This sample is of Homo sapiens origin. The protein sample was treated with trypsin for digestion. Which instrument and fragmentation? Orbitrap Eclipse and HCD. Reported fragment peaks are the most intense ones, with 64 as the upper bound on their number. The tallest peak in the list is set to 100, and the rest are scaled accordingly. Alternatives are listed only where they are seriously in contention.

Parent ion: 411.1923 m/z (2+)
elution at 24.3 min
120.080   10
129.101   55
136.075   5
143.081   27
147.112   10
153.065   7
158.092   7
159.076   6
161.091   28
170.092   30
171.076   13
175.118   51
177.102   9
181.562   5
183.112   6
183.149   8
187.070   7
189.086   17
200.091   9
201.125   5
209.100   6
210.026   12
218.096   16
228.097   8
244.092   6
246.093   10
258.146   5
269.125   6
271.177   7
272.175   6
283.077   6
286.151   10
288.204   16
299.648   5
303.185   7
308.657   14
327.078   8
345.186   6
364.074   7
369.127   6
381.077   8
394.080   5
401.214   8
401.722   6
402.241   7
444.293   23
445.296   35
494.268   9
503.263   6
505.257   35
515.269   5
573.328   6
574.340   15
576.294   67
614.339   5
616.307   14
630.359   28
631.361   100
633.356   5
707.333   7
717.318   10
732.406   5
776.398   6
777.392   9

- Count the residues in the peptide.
  7 amino acid residues.

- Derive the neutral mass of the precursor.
  First m/z − 1.00728, then × 2: 820.370 Da.

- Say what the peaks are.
  175.118 -> y_1+; 402.241 -> y_3+; 505.257 -> y_4+; 576.294 -> y_5+; 707.333 -> y_6+; 246.093 -> b_2+; 158.092 -> y_1-NH3+; 286.151 -> y_2-NH3+; 218.096 -> a_2+

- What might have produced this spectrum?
  NMACVQR, probability 0.98

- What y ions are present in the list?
  y1, y3, y4, y5 and y6.

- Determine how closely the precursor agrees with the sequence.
  The mass error is +2.0 ppm, as the calculated m/z is 411.1915.